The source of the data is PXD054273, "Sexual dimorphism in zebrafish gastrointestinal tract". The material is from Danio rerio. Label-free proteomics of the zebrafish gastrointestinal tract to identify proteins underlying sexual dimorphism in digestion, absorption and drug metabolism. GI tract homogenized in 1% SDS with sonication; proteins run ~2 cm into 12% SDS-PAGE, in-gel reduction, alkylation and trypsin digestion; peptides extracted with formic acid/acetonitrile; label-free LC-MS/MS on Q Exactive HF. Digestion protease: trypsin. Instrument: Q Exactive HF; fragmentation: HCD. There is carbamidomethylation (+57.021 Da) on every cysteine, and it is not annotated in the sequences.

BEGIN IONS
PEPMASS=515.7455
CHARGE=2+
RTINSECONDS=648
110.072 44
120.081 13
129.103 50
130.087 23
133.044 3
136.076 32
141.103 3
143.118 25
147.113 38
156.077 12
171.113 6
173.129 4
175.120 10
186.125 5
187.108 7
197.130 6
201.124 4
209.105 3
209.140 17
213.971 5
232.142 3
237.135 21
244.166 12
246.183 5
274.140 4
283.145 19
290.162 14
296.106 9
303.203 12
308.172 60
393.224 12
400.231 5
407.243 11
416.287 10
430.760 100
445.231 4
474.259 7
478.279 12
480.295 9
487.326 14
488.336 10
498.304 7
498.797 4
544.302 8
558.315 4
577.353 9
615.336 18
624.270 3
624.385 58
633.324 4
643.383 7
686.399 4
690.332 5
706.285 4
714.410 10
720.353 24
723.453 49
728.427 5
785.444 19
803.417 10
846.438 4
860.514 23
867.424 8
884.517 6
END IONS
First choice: YFSSQSSPK, secure, 99%
Chemical formula: C46H67N11O16 | Calculated monoisotopic mass: 1029.4767 Da | Mass error: -0.3 ppm | Share of listed intensity explained: 23% | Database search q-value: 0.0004 | Taxon: Danio rerio | Measured neutral mass: 1029.476 Da
Peak identities:
mz,ion
147.113,y1
244.166,y2
633.324,y6
720.353,y7
867.424,y8
129.103,y1-H2O
130.087,y1-NH3
283.145,a2
120.081,F immonium
136.076,Y immonium
Probable co-eluting peptide: AVHVHALGVK, 2+, precursor 515.81. Ions: b2 171.113, y2 246.183, y3 303.203, b3 308.172, b4 407.243, y4 416.287, y5 487.326, b5 544.302, b6 615.336, y6 624.385, y7 723.453, b7 728.427, b8 785.444, y8 860.514, b9 884.517